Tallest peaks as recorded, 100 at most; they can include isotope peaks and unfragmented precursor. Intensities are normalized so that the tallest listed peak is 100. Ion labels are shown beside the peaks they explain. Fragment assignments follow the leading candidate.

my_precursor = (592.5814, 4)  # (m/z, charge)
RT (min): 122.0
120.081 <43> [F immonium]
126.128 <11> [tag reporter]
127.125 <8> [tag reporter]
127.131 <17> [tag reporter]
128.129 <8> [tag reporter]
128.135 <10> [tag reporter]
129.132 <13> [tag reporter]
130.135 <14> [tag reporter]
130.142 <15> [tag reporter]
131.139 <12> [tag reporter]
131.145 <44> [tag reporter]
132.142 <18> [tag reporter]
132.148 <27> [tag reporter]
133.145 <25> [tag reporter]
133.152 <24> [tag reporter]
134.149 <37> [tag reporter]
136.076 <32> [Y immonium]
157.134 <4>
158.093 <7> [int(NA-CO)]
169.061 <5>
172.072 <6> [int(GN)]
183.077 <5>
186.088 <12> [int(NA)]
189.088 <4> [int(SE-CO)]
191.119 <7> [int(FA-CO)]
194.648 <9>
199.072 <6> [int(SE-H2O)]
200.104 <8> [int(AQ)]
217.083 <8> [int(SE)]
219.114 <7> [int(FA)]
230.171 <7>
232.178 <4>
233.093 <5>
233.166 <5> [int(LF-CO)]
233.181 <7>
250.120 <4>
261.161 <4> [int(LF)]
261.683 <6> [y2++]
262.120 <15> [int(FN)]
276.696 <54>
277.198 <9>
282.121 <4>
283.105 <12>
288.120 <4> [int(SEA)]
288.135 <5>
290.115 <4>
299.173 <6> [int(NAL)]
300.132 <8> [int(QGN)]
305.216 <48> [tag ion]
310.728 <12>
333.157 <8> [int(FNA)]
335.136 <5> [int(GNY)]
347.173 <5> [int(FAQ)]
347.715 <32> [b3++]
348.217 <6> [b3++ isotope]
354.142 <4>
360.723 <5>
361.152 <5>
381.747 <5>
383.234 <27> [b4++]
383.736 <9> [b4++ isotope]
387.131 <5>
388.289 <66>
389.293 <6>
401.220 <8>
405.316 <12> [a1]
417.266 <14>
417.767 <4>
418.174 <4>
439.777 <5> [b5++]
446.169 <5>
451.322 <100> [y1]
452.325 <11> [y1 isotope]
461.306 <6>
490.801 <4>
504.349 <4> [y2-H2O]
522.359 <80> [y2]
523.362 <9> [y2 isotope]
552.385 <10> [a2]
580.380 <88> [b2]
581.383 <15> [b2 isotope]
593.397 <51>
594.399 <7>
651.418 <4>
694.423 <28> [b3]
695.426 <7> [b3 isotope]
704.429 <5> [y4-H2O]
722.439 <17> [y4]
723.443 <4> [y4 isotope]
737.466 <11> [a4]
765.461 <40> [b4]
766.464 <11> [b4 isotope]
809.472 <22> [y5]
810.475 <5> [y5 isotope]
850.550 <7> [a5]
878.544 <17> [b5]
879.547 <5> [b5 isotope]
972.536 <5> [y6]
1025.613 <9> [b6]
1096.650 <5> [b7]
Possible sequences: {"K(tmtpro)FNALFAQGNYSEAAK(tmtpro)": "95%"}
Mods: a TMTpro tag on K1 and a TMTpro tag on K16
Elemental formula: C96[13C]14H169N23[15N]4O30
Bonds covered: 11 of 15
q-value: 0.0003
Order not fixed by the main ion series: K1-F2, Q8-N10, E13-A14

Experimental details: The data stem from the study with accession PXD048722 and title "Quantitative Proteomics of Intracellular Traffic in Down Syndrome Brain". Material from Mus musculus was analysed. Sample conditions: strain: Ts65Dn x B6C3F1 offspring; material: cerebral cortex synaptic fraction; extract: Triton-insoluble synaptic fraction. Enzyme used for proteolysis: trypsin. Instrument: Orbitrap Fusion.